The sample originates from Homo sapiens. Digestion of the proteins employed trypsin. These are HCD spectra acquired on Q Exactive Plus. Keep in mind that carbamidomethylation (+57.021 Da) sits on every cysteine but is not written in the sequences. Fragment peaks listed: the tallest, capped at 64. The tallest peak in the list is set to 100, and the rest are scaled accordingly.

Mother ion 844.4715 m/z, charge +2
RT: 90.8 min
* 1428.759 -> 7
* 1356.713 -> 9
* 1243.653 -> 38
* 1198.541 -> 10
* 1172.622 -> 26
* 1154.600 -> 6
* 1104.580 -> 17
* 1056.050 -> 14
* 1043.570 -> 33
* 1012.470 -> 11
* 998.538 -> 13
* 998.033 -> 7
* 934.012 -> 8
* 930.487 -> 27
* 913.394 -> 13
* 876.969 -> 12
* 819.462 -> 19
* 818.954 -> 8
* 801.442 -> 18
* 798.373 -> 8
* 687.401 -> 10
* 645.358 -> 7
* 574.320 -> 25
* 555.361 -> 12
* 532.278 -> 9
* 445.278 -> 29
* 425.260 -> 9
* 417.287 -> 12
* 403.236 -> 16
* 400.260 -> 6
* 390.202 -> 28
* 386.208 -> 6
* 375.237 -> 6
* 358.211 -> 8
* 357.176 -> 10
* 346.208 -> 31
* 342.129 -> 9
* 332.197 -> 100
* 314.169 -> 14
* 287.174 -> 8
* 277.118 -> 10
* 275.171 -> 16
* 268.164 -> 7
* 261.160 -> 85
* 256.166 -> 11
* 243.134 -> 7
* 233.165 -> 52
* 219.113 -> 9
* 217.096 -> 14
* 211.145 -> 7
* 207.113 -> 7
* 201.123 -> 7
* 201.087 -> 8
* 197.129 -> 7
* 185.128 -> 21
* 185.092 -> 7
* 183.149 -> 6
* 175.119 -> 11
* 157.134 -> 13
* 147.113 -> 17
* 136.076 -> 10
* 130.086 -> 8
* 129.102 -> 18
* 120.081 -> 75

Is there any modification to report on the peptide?
The answer is no.

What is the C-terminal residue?
Lysine, symbol K.

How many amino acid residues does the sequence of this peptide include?
A total of 16 residues.

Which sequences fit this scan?
LFALAELENIEVAGAK (very strong)

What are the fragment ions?
m/z 147.113: y_1
m/z 275.171: y_3
m/z 346.208: y_4
m/z 574.320: y_6
m/z 687.401: y_7
m/z 801.442: y_8
m/z 930.487: y_9
m/z 1043.570: y_10
m/z 1172.622: y_11
m/z 261.160: b_2
m/z 332.197: b_3
m/z 445.278: b_4
m/z 645.358: b_6
m/z 1243.653: b_11
m/z 129.102: y_1-H2O
m/z 130.086: y_1-NH3
m/z 201.123: y_2-NH3
m/z 1154.600: y_11-H2O
m/z 233.165: a_2
m/z 417.287: a_4
m/z 157.134: int(AL-CO)
m/z 185.128: int(AL)
m/z 201.087: int(AE)
m/z 219.113: int(FA)
m/z 243.134: int(EL)
m/z 256.166: int(ALA)
m/z 314.169: int(LAE)
m/z 357.176: int(LEN)
m/z 403.236: int(FALA)
m/z 120.081: imm. F

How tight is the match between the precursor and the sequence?
The theoretical value, m/z 844.4669, yields a relative error of +5.5 ppm.

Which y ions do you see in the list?
y1, y3, y4, y6, y7, y8, y9, y10 and y11.

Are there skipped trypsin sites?
No.